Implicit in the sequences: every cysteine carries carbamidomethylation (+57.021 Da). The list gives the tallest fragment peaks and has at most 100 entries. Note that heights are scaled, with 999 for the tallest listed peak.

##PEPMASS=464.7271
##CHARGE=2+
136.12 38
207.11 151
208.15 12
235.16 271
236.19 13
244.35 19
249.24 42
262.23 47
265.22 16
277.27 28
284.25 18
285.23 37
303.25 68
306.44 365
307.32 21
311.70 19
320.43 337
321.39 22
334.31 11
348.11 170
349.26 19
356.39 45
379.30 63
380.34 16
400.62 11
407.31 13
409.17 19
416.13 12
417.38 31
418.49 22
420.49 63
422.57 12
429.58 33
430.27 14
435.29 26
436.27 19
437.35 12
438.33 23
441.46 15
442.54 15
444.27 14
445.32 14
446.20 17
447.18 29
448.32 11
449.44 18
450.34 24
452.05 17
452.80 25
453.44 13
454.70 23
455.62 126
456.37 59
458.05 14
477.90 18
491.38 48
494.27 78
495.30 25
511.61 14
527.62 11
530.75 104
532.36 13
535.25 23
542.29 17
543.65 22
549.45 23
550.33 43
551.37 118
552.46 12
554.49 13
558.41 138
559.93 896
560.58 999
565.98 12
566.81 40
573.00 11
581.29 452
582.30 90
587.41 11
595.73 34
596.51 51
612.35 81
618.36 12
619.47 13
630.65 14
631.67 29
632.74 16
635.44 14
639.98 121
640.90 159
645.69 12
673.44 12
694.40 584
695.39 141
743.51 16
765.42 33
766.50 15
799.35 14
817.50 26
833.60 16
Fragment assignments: 207.11 a2, 235.16 b2, 348.11 b3 or y6^2+, 379.30 y3, 380.34 y3 isotope, 435.29 b4, 455.62 precursor-H2O^2+, 494.27 y4, 495.30 y4 isotope, 550.33 b5, 581.29 y5, 582.30 y5 isotope, 694.40 y6, 695.39 y6 isotope, 765.42 y7, 766.50 y7 isotope
Call: YAISDFGR
Chance of being right: 90%
Could also be: none close
Mods: none; Chemical formula: C42H61N11O13; Matched intensity: 32%; Bonds covered: 5 of 7; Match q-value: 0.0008; Residues whose order the peaks leave open: F6-R8

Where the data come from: Taxonomy: Magallana gigas. Cleavage enzyme: trypsin. Expect fragment mass errors of up to 0.5 m/z.